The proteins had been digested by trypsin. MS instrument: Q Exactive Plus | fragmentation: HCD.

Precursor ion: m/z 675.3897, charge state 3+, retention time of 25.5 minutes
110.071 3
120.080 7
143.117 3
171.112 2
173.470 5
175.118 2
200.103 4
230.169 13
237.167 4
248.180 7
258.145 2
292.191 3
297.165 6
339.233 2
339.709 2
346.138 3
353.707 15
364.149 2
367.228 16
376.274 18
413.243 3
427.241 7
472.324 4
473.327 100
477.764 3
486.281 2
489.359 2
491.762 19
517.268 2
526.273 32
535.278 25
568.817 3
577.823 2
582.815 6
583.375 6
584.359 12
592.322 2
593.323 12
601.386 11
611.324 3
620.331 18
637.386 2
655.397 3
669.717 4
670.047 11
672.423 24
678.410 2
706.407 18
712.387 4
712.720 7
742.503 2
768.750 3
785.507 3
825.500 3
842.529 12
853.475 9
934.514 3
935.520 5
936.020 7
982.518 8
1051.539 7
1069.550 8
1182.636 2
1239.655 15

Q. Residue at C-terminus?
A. Lysine (K).

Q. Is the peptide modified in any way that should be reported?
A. Yes, the peptide carries a TMT 6/10/11-plex tag on the N-terminus and a TMT 6/10/11-plex tag on K14.

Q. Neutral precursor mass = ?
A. 2023.147 Da, from (m/z − 1.00728) × 3.

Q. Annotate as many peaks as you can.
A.
- 110.071: imm H
- 120.080: imm F
- 143.117: int. LG-CO
- 171.112: int. LG
- 200.103: int. AQ
- 230.169: cleaved tag
- 237.167: y2^2
- 258.145: int. SLG
- 297.165: b3^2
- 339.233: a1
- 346.138: int. FES-H2O
- 353.707: b4^2
- 364.149: int. FES
- 367.228: b1
- 376.274: y1
- 427.241: b5^2
- 473.327: y2
- 491.762: b6^2
- 526.273: b7-H2O^2
- 535.278: b7^2
- 582.815: b8-H2O^2
- 583.375: y3-H2O
- 584.359: y3-NH3
- 593.323: b3
- 601.386: y3
- 611.324: b9-H2O^2
- 620.331: b9^2
- 655.397: y4-NH3
- 669.717: precursor-NH3^3
- 672.423: y4
- 678.410: a4
- 706.407: b4
- 712.387: b11^2
- 785.507: y5
- 825.500: y6-NH3
- 842.529: y6
- 853.475: b5
- 982.518: b6
- 1051.539: b7-H2O
- 1069.550: b7
- 1182.636: b8
- 1239.655: b9

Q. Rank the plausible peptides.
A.
1. (tmt)-HPELFESLGIAQPK(tmt) (prob. 99%)

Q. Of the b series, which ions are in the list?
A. b1, b3, b4, b5, b6, b7, b8, b9 and b11.

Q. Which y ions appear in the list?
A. y1, y2, y3, y4, y5 and y6.

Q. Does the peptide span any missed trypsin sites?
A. The peptide contains none.

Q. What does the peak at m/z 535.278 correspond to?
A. That peak, m/z 535.278, is b7^2: the first 7 residues (HPELFES), charge 2+.